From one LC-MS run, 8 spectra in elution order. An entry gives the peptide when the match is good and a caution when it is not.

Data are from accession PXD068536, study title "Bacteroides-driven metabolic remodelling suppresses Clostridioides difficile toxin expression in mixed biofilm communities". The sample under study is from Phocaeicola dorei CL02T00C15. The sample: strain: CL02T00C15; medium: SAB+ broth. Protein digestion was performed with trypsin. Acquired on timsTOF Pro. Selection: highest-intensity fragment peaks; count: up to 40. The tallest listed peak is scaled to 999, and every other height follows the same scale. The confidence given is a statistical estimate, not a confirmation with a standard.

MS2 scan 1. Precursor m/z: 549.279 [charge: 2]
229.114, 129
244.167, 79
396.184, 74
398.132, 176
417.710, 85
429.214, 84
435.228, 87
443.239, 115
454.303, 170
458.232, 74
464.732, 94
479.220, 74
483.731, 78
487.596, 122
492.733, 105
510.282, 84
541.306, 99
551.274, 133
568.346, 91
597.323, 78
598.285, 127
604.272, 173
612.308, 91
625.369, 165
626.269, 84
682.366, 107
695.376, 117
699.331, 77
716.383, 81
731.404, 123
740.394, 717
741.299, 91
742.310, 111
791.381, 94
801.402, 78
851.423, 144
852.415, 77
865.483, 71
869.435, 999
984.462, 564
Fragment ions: y2 244.167; y8²⁺ 443.239; a6 598.285; b6 626.269
Proposed peptide: DPNEGLVEPK (0.45)

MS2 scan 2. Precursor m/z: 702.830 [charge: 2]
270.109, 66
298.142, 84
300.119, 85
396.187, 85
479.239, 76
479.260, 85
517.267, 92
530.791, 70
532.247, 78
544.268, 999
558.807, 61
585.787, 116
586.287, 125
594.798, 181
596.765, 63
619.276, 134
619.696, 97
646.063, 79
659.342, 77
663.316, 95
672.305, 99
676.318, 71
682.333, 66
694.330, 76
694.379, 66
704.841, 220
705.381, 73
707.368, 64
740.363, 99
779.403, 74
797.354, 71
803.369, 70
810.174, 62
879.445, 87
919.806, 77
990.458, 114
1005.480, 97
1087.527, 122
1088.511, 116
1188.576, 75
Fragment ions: -
Proposed peptide: no confident match

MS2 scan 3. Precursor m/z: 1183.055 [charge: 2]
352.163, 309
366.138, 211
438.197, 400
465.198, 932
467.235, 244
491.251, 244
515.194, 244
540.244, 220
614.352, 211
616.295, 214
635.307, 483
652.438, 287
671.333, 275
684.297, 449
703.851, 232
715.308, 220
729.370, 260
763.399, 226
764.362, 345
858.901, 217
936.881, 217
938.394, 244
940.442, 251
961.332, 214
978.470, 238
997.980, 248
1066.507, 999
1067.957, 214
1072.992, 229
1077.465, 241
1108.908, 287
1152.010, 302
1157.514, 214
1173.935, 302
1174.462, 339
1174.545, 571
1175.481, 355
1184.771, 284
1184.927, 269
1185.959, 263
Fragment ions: -
Proposed peptide: not identified

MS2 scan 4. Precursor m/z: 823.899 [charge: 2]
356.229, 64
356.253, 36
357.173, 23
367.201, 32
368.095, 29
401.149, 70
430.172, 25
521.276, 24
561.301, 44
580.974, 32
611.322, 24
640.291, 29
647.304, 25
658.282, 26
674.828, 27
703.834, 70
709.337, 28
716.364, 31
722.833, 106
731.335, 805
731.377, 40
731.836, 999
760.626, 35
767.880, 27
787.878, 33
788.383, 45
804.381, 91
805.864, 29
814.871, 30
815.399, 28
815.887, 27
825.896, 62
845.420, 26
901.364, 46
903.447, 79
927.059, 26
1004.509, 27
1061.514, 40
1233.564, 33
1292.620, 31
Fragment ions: -
Proposed peptide: no peptide assigned

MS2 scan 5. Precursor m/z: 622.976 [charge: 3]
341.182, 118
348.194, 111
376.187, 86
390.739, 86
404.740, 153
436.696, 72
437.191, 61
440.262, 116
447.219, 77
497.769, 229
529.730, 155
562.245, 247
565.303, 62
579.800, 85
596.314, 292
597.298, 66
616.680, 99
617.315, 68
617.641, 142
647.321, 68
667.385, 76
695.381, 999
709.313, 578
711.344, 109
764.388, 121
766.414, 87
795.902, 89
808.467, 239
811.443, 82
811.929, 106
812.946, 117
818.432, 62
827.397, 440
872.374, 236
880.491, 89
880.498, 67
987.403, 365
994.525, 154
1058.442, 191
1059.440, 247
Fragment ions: -
Proposed peptide: unidentified
Part of the spectrum fits: KHASTAVIADYFDADNK (3+, m/z 622.64): y4 447.219; y5 562.245; b6 596.314; b7 695.381; y6 709.313; b8 808.467; y7 872.374; y8 987.403; b10 994.525; y9 1058.442

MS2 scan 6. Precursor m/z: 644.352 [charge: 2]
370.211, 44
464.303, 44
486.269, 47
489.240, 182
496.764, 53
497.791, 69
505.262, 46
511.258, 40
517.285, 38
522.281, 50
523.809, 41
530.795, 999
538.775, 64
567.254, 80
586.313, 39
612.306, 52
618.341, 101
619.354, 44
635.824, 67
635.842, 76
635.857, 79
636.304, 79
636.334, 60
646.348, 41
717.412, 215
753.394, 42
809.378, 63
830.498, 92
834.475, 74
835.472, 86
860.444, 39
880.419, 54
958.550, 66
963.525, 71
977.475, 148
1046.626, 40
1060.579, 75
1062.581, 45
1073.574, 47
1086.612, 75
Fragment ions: -
Proposed peptide: no reliable match
Part of the spectrum fits: AMGAQLVLTEGAK (2+, m/z 644.85): y5 505.262; y6 618.341; y7 717.412; y8 830.498; y11 1086.612

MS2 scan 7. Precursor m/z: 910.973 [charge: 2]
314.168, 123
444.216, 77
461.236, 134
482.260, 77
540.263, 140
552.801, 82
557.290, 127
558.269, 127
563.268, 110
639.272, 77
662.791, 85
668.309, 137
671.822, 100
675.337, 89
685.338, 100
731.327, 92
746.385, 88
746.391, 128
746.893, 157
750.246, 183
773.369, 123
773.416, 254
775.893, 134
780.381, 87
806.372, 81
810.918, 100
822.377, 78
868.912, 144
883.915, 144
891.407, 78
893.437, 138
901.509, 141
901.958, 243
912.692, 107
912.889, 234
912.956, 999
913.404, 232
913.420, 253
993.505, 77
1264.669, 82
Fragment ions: -
Proposed peptide: unidentified

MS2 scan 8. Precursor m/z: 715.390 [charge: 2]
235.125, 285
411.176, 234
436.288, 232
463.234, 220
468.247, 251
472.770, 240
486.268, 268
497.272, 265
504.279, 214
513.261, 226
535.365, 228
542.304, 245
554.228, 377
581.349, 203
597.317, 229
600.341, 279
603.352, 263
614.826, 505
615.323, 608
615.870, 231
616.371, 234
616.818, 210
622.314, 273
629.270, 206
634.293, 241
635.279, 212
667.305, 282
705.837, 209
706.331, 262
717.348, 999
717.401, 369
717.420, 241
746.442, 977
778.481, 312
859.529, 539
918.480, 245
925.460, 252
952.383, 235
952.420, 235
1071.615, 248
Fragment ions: b7-NH3 554.228; b8-NH3 667.305; y8 746.442; y9 859.529
Proposed peptide: GNGGGDLLTLGAGISK (0.60)